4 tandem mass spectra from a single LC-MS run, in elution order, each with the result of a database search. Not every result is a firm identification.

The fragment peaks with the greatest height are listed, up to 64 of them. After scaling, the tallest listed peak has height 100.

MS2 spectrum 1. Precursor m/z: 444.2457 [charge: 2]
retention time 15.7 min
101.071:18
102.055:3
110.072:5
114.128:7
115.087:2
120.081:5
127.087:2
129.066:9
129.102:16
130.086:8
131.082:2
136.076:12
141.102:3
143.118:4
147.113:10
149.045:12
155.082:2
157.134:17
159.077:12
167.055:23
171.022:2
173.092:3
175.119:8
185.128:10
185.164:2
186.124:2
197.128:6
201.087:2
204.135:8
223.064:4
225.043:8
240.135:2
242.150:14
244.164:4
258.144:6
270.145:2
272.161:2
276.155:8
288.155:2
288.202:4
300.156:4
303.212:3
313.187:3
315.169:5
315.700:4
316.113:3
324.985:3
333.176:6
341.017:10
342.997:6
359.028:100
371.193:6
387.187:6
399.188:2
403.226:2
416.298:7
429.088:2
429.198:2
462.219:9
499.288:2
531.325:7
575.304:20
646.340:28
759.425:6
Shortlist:
- GALALE[Carbamidomethyl]EK, 50%
- GALALEE[Carbamidomethyl]K, 25%
The site of the modification is ambiguous.
Peak labels, assuming the first: [(147.11, "y1"), (276.16, "y2"), (462.22, "y3"), (575.30, "y4"), (288.16, "y4 2+"), (646.34, "y5"), (759.43, "y6"), (129.07, "b2"), (242.15, "b3"), (313.19, "b4"), (129.10, "y1-H2O"), (130.09, "y1-NH3"), (258.14, "y2-H2O"), (101.07, "a2"), (371.19, "ALE[Carbamidomethyl] internal"), (429.20, "LE[Carbamidomethyl]E internal"), (102.06, "immonium E")]

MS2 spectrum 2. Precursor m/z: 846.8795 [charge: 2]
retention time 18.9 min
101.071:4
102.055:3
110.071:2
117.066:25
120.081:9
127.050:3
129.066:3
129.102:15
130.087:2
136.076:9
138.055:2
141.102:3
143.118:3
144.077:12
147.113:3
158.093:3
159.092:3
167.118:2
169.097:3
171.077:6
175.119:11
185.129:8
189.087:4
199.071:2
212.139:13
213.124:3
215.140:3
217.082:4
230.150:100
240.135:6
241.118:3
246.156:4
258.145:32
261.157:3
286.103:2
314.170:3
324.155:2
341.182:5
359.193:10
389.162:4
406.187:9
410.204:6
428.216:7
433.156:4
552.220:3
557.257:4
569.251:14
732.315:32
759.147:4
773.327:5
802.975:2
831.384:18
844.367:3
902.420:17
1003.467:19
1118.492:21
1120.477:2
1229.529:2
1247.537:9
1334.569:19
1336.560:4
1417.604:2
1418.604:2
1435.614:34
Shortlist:
- [Carbamidomethyl]-SLTSEDTAVYYC[Carbamidomethyl]AR, 60%
Peak labels: [(175.12, "y1"), (246.16, "y2"), (406.19, "y3"), (569.25, "y4"), (732.32, "y5"), (831.38, "y6"), (902.42, "y7"), (1003.47, "y8"), (1118.49, "y9"), (1247.54, "y10"), (1334.57, "y11"), (1435.61, "y12"), (258.15, "b2"), (359.19, "b3"), (158.09, "y1-NH3"), (389.16, "y3-NH3"), (552.22, "y4-NH3"), (1229.53, "y10-H2O"), (1417.60, "y12-H2O"), (240.14, "b2-H2O"), (341.18, "b3-H2O"), (428.22, "b4-H2O"), (557.26, "b5-H2O"), (773.33, "b7-H2O"), (844.37, "b8-H2O"), (117.07, "a1"), (230.15, "a2"), (171.08, "TS-H2O internal"), (189.09, "TS internal"), (199.07, "SE-H2O internal"), (215.14, "LT internal"), (217.08, "SE internal"), (433.16, "TSED internal"), (102.06, "immonium E"), (136.08, "immonium Y"), (1418.60, "y12-H2O isotope")]

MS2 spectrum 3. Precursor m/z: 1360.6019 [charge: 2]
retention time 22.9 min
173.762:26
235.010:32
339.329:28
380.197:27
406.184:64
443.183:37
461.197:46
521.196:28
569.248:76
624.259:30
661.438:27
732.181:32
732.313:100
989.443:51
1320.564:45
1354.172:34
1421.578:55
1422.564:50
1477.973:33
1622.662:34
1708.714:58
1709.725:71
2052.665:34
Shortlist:
- SSSTAYM[Oxidation]QLNSLTSEDSAVYYC[Carbamidomethyl]AR, 90%
Modifications: oxidation on M7 and carbamidomethylation on C22
Order not shown by the fragments: S1-L12, S14-D16, S17-V19, C22-R24
Peak labels: [(406.18, "y3"), (569.25, "y4"), (732.31, "y5"), (989.44, "y8"), (1320.56, "y11"), (1421.58, "y12")]

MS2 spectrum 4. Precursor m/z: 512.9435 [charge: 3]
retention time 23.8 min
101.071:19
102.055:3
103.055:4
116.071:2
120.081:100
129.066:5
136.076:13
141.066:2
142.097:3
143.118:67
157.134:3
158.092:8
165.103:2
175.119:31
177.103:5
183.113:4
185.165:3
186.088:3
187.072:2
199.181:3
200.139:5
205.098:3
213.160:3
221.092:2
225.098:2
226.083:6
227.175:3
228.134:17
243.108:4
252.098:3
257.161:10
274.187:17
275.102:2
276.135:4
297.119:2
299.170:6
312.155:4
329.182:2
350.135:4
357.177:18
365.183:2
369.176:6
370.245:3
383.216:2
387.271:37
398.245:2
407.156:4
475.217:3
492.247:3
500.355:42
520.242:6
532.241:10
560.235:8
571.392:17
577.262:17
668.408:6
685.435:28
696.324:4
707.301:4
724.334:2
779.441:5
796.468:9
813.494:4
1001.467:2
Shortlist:
- [Carbamidomethyl]-LGEYGFQNALIVR, 35%
- [Carbamidomethyl]-LGEYGFQNAILVR, 35%
These differ only by I and L, which have the same mass.
Peak labels, assuming the first: [(175.12, "y1"), (274.19, "y2"), (387.27, "y3"), (500.36, "y4"), (571.39, "y5"), (685.44, "y6"), (813.49, "y7"), (228.13, "b2"), (357.18, "b3"), (520.24, "b4"), (577.26, "b5"), (724.33, "b6"), (158.09, "y1-NH3"), (257.16, "y2-NH3"), (370.25, "y3-NH3"), (668.41, "y6-NH3"), (796.47, "y7-NH3"), (143.12, "a1"), (200.14, "a2"), (329.18, "a3"), (492.25, "a4"), (177.10, "GF-CO internal"), (185.17, "IV-CO internal"), (186.09, "NA internal"), (187.07, "GE internal"), (199.18, "LI-CO internal"), (205.10, "GF internal"), (213.16, "IV internal"), (221.09, "YG internal"), (227.18, "LI internal"), (243.11, "QN internal"), (276.14, "FQ internal"), (299.17, "NAL internal"), (350.14, "GEY internal"), (407.16, "GEYG internal"), (101.07, "immonium Q"), (102.06, "immonium E"), (120.08, "immonium F"), (136.08, "immonium Y")]

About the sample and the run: Proteolytic enzyme: trypsin. Mass spectrometer Q Exactive HF, fragmentation HCD.